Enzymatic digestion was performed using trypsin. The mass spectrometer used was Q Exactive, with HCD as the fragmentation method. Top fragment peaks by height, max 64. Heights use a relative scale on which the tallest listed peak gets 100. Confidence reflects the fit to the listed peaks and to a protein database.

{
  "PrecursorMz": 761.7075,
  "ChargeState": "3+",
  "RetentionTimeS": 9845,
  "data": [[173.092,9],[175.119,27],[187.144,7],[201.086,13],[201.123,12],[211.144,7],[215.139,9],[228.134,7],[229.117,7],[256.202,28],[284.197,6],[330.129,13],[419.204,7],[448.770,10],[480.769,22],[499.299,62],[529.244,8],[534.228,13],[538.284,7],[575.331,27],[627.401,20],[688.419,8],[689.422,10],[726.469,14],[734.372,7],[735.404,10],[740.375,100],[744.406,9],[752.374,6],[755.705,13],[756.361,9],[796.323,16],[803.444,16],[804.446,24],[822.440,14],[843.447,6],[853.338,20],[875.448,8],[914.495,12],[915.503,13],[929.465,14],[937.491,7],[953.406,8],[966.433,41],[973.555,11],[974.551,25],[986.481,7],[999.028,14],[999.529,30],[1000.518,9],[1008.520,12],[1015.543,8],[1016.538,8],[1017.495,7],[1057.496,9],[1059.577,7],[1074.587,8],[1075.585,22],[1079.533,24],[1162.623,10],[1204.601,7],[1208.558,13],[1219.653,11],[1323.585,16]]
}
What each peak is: y1 +R 175.119; y4 +PVQ 499.299; y5 +K 627.401; y8 +SM(ox)I 974.551; y10 +DD 1204.601; y13(2+) +GLL 744.406; y15(2+) +FD 875.448; b3 +RFD 419.204; b4 +D 534.228; b6 +FD 796.323; b7 +G 853.338; b8 +L 966.433; b9 +L 1079.533; y13-H2O(2+) 735.404; y15-CH4SO(2+) 843.447; precursor-CH4SO(3+) 740.375; precursor-H2O(3+) 755.705; GLL internal 284.197
Possible identities:
1) RFDDFDGLLDDSM(ox)IKPVQR, confident
Modifications: oxidation on M13; Formula: C99H155N27O33S; Theoretical neutral mass: 2282.1001 Da; Precursor error: +0.2 ppm; Matched intensity: 43%; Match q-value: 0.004; Measured neutral mass: 2282.101 Da; Residues whose order the peaks leave open: R1-D3, F5-D6, S12-I14, P16-Q18